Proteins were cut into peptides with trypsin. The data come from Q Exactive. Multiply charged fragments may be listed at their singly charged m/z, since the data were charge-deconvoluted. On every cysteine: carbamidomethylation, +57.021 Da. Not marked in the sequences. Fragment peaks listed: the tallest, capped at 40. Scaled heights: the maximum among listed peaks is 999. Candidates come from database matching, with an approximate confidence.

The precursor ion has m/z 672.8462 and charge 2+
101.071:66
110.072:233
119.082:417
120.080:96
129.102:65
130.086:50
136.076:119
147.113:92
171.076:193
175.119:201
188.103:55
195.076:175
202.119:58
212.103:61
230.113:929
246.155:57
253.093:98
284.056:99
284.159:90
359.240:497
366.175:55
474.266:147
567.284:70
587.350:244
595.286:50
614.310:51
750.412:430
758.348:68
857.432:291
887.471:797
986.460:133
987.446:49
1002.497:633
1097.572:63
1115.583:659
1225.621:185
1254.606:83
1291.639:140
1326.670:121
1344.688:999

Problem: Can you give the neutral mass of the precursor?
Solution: Result 1343.678 Da; calc: (m/z − 1.00728) × 2.

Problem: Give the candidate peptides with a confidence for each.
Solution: TQIDHYIDIAR (confidence 99%)

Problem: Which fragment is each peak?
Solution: 101.071 [Q immonium], 110.072 [H immonium], 136.076 [Y immonium], 175.119 [y(1)], 202.119 [a(2)], 212.103 [b(2)-H2O], 230.113 [b(2)], 246.155 [y(2)], 253.093 [int DH], 359.240 [y(3)], 366.175 [int IDH], 474.266 [y(4)], 567.284 [a(5)], 587.350 [y(5)], 595.286 [b(5)], 750.412 [y(6)], 758.348 [b(6)], 887.471 [y(7)], 986.460 [b(8)], 1002.497 [y(8)], 1097.572 [y(9)-H2O], 1115.583 [y(9)], 1225.621 [y(10)-H2O], 1344.688 [p]

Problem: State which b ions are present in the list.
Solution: b2, b5, b6 and b8.

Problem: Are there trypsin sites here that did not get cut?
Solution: Missed sites: 0.

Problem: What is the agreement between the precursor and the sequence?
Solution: From the calculated m/z, 672.8490, an error of -4.1 ppm follows.